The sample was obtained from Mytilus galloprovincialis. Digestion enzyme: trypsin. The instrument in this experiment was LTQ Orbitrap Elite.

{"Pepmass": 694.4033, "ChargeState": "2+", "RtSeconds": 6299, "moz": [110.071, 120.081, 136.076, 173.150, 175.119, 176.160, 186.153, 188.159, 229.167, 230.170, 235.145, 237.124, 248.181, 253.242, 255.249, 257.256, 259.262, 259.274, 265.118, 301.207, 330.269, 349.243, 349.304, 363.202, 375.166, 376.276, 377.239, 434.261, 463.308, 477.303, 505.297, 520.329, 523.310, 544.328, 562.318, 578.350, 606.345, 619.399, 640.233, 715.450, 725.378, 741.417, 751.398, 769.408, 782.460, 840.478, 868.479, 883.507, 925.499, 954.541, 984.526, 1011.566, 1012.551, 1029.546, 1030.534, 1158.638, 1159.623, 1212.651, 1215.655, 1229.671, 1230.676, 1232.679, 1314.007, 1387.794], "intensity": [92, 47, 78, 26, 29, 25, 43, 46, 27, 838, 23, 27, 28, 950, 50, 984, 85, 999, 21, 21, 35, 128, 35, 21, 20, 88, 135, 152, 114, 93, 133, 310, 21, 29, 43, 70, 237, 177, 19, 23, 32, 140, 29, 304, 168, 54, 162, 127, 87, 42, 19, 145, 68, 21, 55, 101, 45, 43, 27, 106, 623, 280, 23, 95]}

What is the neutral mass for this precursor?
1386.792 Da, from (m/z − 1.00728) × 2.

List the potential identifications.
(+229.16)-FGATYVGSK(+229.16), probability 0.99

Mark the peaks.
[(120.081, "imm(F)"), (136.076, "imm(Y)"), (230.170, "intact tag"), (349.243, "a1"), (376.276, "y1"), (377.239, "b1"), (434.261, "b2"), (463.308, "y2"), (477.303, "a3"), (505.297, "b3"), (520.329, "y3"), (578.350, "a4"), (606.345, "b4"), (619.399, "y4"), (741.417, "a5"), (751.398, "b5-H2O"), (769.408, "b5"), (782.460, "y5"), (840.478, "a6"), (868.479, "b6"), (883.507, "y6"), (925.499, "b7"), (954.541, "y7"), (1011.566, "y8"), (1387.794, "precursor")]

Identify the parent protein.
Mitochondrial import receptor subunit TOM40 (MGAL_10B074369, A0A8B6EVJ7), residues 103 to 111.